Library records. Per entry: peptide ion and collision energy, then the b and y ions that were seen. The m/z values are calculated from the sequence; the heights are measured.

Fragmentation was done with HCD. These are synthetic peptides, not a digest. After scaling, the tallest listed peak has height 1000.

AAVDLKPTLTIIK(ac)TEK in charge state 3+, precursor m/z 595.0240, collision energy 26
{143.081, 340} b2
{147.113, 40} y1
{242.150, 130} b3
{330.700, 150} y5^2
{357.177, 40} b4
{377.203, 130} y3
{387.242, 130} y6^2
{437.766, 50} y7^2
{470.261, 120} b5
{505.798, 40} b10^2
{547.309, 420} y4
{593.358, 60} y10^2
{657.406, 180} y11^2
{660.393, 1000} y5
{713.948, 200} y12^2
{771.461, 650} y13^2
{773.477, 450} y6
{796.456, 110} b8
{820.995, 750} y14^2
{856.514, 100} y15^2
{874.524, 420} y7
{909.540, 230} b9
{1010.588, 190} b10
{1123.672, 40} b11
{1185.709, 540} y10

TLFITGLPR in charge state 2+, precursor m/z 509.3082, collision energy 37
{175.119, 60} y1
{215.139, 700} b2
{272.172, 170} y2
{362.207, 150} b3
{385.256, 40} y3
{442.277, 300} y4
{543.325, 1000} y5
{656.409, 530} y6
{803.477, 860} y7
{916.561, 10} y8

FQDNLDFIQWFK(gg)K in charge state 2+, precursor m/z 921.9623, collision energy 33
{147.113, 140} y1
{276.134, 670} b2
{389.251, 880} y2
{391.161, 380} b3
{505.204, 170} b4
{536.319, 860} y3
{618.288, 190} b5
{722.398, 780} y4
{733.315, 150} b6
{850.457, 710} y5
{963.541, 600} y6
{1110.609, 580} y7
{1225.636, 1000} y8
{1338.720, 320} y9
{1452.763, 170} y10
{1567.790, 480} y11

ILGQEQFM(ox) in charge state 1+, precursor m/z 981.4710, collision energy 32
{166.053, 660} y1
{227.175, 310} b2
{313.122, 1000} y2
{412.255, 230} b4
{441.180, 160} y3
{541.298, 200} b5
{570.223, 180} y4
{669.357, 120} b6
{755.303, 80} y6
{816.425, 130} b7

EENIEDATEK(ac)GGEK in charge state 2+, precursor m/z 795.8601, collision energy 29
{147.113, 40} y1
{259.092, 140} b2
{333.177, 40} y3
{373.135, 310} b3
{390.198, 210} y4
{486.219, 70} b4
{560.304, 190} y5
{615.262, 10} b5
{689.346, 130} y6
{790.394, 300} y7
{861.431, 290} y8
{976.458, 630} y9
{1105.501, 1000} y10
{1218.585, 150} y11
{1332.628, 120} y12

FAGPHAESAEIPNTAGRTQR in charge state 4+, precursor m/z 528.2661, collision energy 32
{175.119, 40} y1
{219.113, 40} b2
{334.181, 140} y9^3
{395.220, 50} y7^2
{404.225, 10} y3
{452.241, 90} y8^2
{499.222, 10} b10^2
{500.768, 1000} y9^2
{510.246, 30} b5
{557.310, 100} y10^2
{579.959, 80} y16^3
{581.283, 20} b6
{612.310, 30} y17^3
{621.831, 110} y11^2
{631.317, 100} y18^3
{654.996, 210} y19^3
{657.350, 40} y12^2
{700.866, 70} y13^2
{710.326, 30} b7
{765.387, 80} y14^2
{797.358, 30} b8
{800.906, 100} y15^2
{868.395, 60} b9
{869.435, 60} y16^2
{1110.521, 20} b11